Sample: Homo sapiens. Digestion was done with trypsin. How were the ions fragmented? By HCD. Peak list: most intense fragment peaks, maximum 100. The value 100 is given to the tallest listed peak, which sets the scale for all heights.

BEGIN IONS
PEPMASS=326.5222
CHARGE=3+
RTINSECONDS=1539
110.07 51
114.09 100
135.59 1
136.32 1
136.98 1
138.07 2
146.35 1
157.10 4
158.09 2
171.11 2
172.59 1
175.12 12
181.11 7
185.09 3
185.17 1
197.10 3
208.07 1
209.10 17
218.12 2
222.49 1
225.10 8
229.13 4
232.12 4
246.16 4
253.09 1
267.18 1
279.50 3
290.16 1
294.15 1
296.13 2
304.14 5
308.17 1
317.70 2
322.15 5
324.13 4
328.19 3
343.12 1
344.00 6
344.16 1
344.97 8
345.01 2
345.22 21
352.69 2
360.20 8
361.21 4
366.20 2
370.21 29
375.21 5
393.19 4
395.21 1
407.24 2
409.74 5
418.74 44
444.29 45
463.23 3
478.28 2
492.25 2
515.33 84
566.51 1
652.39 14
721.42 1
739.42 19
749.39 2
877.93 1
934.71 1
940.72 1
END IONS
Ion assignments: 175.12 is y1+ +R | 246.16 is y2+ +A | 345.22 is y3+ +V | 444.29 is y4+ +V | 515.33 is y5+ +A | 652.39 is y6+ +H | 739.42 is y7+ +S | 370.21 is y7++ | 418.74 is y8++ +P | 279.50 is y8+++ | 463.23 is b4+ | 232.12 is b4++ | 158.09 is y1-NH3+ | 229.13 is y2-NH3+ | 328.19 is y3-NH3+ | 361.21 is y7-H2O++ | 409.74 is y8-H2O++ | 114.09 is a1+ | 157.10 is PS-CO internal | 171.11 is AV internal | 181.11 is HA-CO internal | 185.09 is PS internal | 197.10 is SH-CO internal | 209.10 is HA internal | 225.10 is SH internal | 296.13 is SHA internal | 304.14 is PSH-H2O internal | 308.17 is HAV internal | 322.15 is PSH internal | 393.19 is PSHA internal | 407.24 is HAVV internal | 492.25 is PSHAV internal | 110.07 is immonium H
Candidates, best first:
* [+42.0106]-VPSHAVVAR 99%
Formula: C43H72N14O12
Monoisotopic mass: 976.5454 Da
Error: -0.7 ppm
Protein match: Lactotransferrin (LTF, P02788)
Position in protein: 269-277